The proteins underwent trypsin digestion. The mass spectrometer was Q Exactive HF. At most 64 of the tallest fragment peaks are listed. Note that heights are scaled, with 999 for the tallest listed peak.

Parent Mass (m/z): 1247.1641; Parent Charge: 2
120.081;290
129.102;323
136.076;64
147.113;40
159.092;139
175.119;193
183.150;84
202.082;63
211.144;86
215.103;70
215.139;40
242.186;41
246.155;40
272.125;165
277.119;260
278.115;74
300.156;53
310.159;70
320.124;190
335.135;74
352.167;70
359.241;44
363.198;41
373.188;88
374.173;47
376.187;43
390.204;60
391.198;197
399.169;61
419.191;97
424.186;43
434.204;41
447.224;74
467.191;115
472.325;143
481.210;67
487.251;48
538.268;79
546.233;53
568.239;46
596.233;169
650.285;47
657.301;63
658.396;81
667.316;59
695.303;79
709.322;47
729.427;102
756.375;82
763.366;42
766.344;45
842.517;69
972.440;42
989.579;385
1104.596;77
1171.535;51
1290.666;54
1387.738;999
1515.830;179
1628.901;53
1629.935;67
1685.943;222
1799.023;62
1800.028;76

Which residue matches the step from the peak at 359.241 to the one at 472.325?
The observed gap, 113.084, agrees with the residue mass of leucine or isoleucine (L/I), 113.084.

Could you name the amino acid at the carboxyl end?
Arginine, i.e. R.

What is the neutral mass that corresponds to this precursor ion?
First m/z − 1.00728, then × 2: 2492.314 Da.

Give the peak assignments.
  175.119 y(1)
  246.155 y(2)
  359.241 y(3)
  472.325 y(4)
  658.396 y(6)
  729.427 y(7)
  842.517 y(8)
  989.579 y(9)
  1104.596 y(10)
  1387.738 y(12)
  1515.830 y(13)
  1628.901 y(14)
  1685.943 y(15)
  1799.023 y(16)
  215.103 b(2)
  272.125 b(3)
  419.191 b(4)
  695.303 b(6)
  391.198 a(4)
  242.186 LK internal
  277.119 FE internal
  300.156 EIG internal
  320.124 DGF internal
  352.167 GFF internal
  376.187 DFL internal
  390.204 FEI internal
  399.169 PWD internal
  424.186 FFE internal
  447.224 FEIG internal
  467.191 DGFF internal
  481.210 GFFE internal
  546.233 PWDF internal
  120.081 imm(F)
  159.092 imm(W)
  1800.028 y(16) M+1

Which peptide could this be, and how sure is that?
VDGFFEIGLKPWDFLAGELIAR
Confidence: 99%
Probably mixed in: NYGVIYDTNAWTDVLPLWGGDSMAQTDVYMTSR/3 at m/z 1247.24, with b(2) 278.115, b(3) 335.135, y(3) 363.198, b(4) 434.204, y(5) 657.301, y(6) 756.375, y(8) 972.440, y(10) 1171.535